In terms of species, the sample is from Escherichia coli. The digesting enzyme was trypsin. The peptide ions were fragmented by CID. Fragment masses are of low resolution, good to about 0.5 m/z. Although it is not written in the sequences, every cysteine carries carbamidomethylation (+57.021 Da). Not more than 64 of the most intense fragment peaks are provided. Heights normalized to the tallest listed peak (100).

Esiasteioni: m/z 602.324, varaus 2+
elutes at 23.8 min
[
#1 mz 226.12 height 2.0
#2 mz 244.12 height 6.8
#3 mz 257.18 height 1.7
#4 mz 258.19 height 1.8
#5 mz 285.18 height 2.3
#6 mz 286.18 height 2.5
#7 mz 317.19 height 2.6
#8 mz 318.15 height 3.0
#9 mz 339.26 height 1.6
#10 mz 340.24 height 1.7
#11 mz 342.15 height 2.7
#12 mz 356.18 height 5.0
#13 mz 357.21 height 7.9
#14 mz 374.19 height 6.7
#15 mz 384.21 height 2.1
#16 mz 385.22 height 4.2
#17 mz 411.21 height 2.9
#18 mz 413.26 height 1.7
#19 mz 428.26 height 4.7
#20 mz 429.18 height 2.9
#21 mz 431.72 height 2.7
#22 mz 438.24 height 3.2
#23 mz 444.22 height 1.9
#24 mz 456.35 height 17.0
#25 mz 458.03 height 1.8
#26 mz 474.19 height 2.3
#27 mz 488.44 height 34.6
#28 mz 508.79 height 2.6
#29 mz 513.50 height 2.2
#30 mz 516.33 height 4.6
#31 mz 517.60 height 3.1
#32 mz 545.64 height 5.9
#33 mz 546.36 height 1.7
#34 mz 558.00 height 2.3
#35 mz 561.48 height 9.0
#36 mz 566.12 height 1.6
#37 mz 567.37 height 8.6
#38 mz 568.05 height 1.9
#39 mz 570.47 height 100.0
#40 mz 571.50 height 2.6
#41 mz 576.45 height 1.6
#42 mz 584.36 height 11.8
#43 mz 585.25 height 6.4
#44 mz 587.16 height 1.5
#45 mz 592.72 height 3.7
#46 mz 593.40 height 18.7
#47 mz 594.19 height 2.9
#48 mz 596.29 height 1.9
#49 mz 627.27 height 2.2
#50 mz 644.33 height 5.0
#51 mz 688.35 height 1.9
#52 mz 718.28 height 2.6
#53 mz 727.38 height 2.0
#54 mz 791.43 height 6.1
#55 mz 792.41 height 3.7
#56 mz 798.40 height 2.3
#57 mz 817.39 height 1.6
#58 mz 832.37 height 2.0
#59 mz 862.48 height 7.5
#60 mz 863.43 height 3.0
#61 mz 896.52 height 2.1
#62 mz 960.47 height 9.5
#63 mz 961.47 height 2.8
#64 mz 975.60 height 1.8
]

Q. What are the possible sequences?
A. LDIAM(+15.99)QSGKPK (0.99)

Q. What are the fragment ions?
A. y2 +PK (244.12) | y5 +SGK (516.33) | y6 +Q (644.33) | y7 +M(+15.99) (791.43) | y8 +A (862.48) | y8^2 (431.72) | y9^2 +I (488.44) | b3 +LDI (342.15) | b6 +AM(+15.99)Q (688.35) | b8 +SG (832.37) | b9 +K (960.47) | y2-H2O (226.12) | y4-H2O (411.21) | y6-NH3 (627.27) | a4 (385.22) | precursor-H2O^2 (593.40) | y7 13C (792.41) | y8 13C (863.43) | b9 13C (961.47)

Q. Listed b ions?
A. b3, b6, b8 and b9.

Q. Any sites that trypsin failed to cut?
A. No site was missed.